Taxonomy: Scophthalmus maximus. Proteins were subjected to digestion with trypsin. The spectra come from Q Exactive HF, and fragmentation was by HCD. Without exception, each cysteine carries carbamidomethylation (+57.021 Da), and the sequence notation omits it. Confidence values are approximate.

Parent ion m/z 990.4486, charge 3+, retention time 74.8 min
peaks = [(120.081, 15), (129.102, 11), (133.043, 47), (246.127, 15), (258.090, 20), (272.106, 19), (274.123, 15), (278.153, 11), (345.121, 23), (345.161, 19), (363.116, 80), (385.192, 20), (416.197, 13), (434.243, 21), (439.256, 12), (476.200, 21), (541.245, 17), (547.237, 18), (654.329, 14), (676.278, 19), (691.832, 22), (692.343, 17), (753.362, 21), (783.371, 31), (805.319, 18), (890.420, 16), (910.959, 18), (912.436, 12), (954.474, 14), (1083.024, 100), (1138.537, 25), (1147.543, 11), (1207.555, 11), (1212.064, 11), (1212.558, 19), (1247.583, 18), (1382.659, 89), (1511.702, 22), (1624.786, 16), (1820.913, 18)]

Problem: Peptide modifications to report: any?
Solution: No, there is none to report.

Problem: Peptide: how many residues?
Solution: 26 residues in total.

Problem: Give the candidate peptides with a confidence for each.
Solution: MACLAEEPCSPVLEPFTFHGFDGVMK - very strong

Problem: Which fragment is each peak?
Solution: 120.08: immonium F | 129.10: y1-H2O | 133.04: immonium C(cam) | 246.13: int. CL-CO | 258.09: int. PC | 274.12: int. CL | 278.15: y2 | 345.12: int. PCS | 345.16: int. ACL | 363.12: b3 | 416.20: int. ACLA | 434.24: y4 | 439.26: int. PVLE | 476.20: b4 | 541.25: int. PCSPV | 547.24: b5 | 654.33: int. PCSPVL | 676.28: b6 | 691.83: y12++ | 753.36: y7 | 805.32: b7 | 890.42: y8 | 910.96: y16++ | 954.47: y17++ | 1083.02: y19++ | 1138.54: y10 | 1147.54: y20++ | 1212.06: y21++ | 1212.56: y21++ 13C | 1247.58: y22++ | 1382.66: y12 | 1511.70: y13 | 1624.79: y14 | 1820.91: y16

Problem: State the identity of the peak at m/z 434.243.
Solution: Identity of m/z 434.243: y4 - the last 4 residues (GVMK), charge 1+.